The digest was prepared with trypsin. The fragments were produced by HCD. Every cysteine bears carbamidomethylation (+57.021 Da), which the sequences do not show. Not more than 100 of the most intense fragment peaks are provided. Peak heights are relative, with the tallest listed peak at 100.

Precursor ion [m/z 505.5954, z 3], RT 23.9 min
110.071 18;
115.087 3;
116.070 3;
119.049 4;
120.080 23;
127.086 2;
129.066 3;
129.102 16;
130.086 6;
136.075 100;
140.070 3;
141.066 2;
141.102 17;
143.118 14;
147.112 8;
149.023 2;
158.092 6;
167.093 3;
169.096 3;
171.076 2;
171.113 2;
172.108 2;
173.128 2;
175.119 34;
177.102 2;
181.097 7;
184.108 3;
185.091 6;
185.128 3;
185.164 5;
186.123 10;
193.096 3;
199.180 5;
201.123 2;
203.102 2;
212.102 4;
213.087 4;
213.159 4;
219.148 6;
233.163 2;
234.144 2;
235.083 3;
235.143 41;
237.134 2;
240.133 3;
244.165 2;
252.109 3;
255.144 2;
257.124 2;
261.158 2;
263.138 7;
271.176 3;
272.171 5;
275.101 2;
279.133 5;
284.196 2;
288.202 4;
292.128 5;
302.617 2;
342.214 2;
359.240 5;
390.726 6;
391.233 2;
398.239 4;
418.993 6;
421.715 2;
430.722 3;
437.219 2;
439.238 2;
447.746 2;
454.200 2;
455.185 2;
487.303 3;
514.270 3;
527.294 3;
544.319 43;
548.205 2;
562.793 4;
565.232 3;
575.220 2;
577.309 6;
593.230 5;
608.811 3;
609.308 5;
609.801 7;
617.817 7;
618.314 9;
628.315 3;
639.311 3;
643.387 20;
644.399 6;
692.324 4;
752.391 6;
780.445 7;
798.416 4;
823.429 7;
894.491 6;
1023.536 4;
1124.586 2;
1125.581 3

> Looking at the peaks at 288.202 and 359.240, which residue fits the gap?
Gap 71.038: alanine (A), residue mass 71.037.

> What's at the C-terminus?
Arginine [R].

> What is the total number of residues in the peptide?
13 residues in total.

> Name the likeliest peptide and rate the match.
VYQTENHVGQAIR - firm, 99%

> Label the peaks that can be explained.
[(175.119, "y1"), (288.202, "y2"), (359.240, "y3"), (487.303, "y4"), (544.319, "y5"), (643.387, "y6"), (780.445, "y7"), (390.726, "y7^2"), (894.491, "y8"), (447.746, "y8^2"), (1023.536, "y9"), (1124.586, "y10"), (562.793, "y10^2"), (263.138, "b2"), (158.092, "y1-17"), (271.176, "y2-17"), (342.214, "y3-17"), (527.294, "y5-17"), (439.238, "y8-17^2"), (617.817, "y11-18^2"), (618.314, "y11-17^2"), (235.143, "a2"), (185.128, "internal-AI"), (237.134, "internal-HV"), (252.109, "internal-NH"), (257.124, "internal-GQA"), (292.128, "internal-YQ"), (110.071, "imm H"), (136.075, "imm Y"), (1125.581, "y10+i")]

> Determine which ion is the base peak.
m/z 136.075 = imm Y; the immonium ion of tyrosine.

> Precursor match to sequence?
The theoretical m/z is 505.5952, which gives an error of +0.4 ppm.

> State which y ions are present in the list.
y1, y2, y3, y4, y5, y6, y7, y8, y9 and y10.